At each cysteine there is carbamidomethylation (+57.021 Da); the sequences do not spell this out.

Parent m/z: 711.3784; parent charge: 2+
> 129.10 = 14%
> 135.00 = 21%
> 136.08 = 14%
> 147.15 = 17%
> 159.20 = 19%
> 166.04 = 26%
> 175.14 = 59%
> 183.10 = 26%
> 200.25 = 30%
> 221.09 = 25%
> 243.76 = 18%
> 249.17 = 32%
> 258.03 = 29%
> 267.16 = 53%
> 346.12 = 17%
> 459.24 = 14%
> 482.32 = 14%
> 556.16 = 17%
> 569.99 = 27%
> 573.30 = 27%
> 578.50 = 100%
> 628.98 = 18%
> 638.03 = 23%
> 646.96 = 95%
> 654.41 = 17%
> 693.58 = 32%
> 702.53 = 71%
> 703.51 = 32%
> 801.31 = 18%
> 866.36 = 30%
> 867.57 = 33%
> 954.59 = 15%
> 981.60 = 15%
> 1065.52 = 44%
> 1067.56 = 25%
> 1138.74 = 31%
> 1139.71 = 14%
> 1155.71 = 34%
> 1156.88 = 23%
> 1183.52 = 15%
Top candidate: EHPGVTVERLER
Match confidence: almost certain, 99%
Other candidates: -
PTMs: none | Calculated monoisotopic mass: 1420.7423 Da | Bonds covered: 4 of 11 | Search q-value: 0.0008 | Protein's organism: Mycolicibacterium smegmatis | Precursor neutral mass: 1420.742 Da | Order taken from the database: P3-E8, R9-E11
Annotation:
y1 175.14
b2-H2O 249.17
b2 267.16
b3-H2O 346.12
y4 573.30
y10++ 578.50
y11-H2O++ 638.03
y11++ 646.96
y10 1155.71
y10 M+1 1156.88

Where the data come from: organism=Mycolicibacterium smegmatis. Sample conditions: material: whole cells; medium: Middlebrook 7H9; time: mid-exponential phase (OD600 0.8); genotype: wild type. Digestion was done with trypsin. Instrument for these spectra: Orbitrap Fusion. Fragment m/z values are accurate only to about 0.5.